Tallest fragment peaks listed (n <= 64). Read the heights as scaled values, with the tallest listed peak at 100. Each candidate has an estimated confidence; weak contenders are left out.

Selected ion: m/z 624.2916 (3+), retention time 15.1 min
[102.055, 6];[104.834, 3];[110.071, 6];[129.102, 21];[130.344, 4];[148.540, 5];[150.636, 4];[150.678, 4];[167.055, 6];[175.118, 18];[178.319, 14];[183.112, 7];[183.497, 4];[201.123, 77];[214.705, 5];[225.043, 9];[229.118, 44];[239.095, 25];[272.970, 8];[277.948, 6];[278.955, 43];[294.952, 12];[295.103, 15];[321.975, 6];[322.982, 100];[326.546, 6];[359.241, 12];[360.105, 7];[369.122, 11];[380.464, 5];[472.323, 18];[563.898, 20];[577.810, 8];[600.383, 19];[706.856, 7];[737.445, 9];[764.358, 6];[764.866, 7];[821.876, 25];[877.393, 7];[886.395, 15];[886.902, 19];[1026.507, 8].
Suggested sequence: VEDDEEKC(+57.02)EHQLALR 99%
Modifications: carbamidomethylation on C8
Chemical formula: C76H123N23O30S
Calculated monoisotopic mass: 1869.8527 Da
Error: +0.1 ppm
Bonds covered: 11 of 14
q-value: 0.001
Peak labels: {"102.055": "imm(E)", "110.071": "imm(H)", "175.118": "y1", "201.123": "a2", "229.118": "b2", "359.241": "y3", "360.105": "EDD internal", "472.323": "y4", "577.810": "y9^2", "600.383": "y5", "706.856": "y11^2", "737.445": "y6", "764.358": "y12^2", "764.866": "y12^2 iso1", "821.876": "y13^2", "877.393": "y14-H2O^2", "886.395": "y14^2", "886.902": "y14^2 iso1", "1026.507": "y8"}

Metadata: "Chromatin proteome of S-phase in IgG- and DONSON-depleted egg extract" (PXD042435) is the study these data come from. Taxonomy: Xenopus laevis. Sample conditions: material: egg extract replicating chromatin; fraction: band 10. Digestion was done with trypsin. Instrument: Orbitrap Fusion Lumos.